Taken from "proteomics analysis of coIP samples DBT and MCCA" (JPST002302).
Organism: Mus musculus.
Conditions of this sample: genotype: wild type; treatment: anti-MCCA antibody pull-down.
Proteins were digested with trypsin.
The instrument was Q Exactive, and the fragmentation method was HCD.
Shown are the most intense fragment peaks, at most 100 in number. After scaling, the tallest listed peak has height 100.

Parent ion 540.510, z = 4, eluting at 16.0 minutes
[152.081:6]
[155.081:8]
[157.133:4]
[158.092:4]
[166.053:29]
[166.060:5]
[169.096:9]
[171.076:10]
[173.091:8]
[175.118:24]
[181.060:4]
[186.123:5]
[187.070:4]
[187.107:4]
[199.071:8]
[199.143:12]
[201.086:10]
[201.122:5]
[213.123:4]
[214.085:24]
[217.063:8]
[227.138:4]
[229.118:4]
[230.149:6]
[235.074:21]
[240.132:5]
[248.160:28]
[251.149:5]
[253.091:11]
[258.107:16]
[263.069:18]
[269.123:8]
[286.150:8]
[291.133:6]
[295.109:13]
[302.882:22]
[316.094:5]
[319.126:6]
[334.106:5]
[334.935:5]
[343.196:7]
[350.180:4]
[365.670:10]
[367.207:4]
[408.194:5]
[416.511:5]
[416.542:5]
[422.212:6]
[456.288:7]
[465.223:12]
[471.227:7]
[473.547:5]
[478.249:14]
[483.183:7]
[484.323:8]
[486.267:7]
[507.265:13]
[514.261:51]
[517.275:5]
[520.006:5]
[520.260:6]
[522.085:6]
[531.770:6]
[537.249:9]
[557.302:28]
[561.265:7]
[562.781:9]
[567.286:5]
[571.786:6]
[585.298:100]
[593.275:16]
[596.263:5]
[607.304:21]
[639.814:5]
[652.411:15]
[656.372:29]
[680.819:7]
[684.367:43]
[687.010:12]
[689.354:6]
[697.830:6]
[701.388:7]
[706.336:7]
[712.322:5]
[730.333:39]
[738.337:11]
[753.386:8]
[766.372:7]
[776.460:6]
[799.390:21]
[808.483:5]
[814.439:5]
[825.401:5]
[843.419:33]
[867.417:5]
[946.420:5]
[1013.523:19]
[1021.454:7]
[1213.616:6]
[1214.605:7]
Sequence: ERVEAVN[+0.9840]M[+15.9949]AEGIIHDTETK - firm, 99%
Mods: deamidation on N7 and oxidation on M8
Chemical formula: C89H147N25O35S
Calculated mass: 2158.0212 Da
Backbone bonds with an ion: 13 of 18
From protein: Stress-70 protein, mitochondrial (Hspa9, P38647)
Protein positions: 577-595
Measured neutral mass: 2158.011 Da
Marked peaks: 248.16 = y2; 478.25 = y4; 593.28 = y5; 730.33 = y6; 365.67 = y6^2+; 843.42 = y7; 422.21 = y7^2+; 1013.52 = y9; 507.27 = y9^2+; 571.79 = y10^2+; 607.30 = y11^2+; 680.82 = y12^2+; 738.34 = y13^2+; 286.15 = b2; 514.26 = b4; 585.30 = b5; 684.37 = b6; 799.39 = b7; 946.42 = b8; 561.27 = b15^3+; 230.15 = y2-H2O; 712.32 = y6-H2O; 825.40 = y7-H2O; 562.78 = y10-H2O^2+; 706.34 = y13-CH4SO^2+; 269.12 = b2-NH3; 367.21 = b3-H2O; 567.29 = b5-H2O; 486.27 = a4; 557.30 = a5; 656.37 = a6; 173.09 = internal-EA-CO; 187.07 = internal-EG; 201.09 = internal-EA; 201.12 = internal-VE-CO; 229.12 = internal-VE; 235.07 = internal-N[+0.9840]M[+15.9949]-CO; 251.15 = internal-IH; 253.09 = internal-HD; 258.11 = internal-AEG; 263.07 = internal-N[+0.9840]M[+15.9949]; 334.11 = internal-N[+0.9840]M[+15.9949]A; 483.18 = internal-HDTE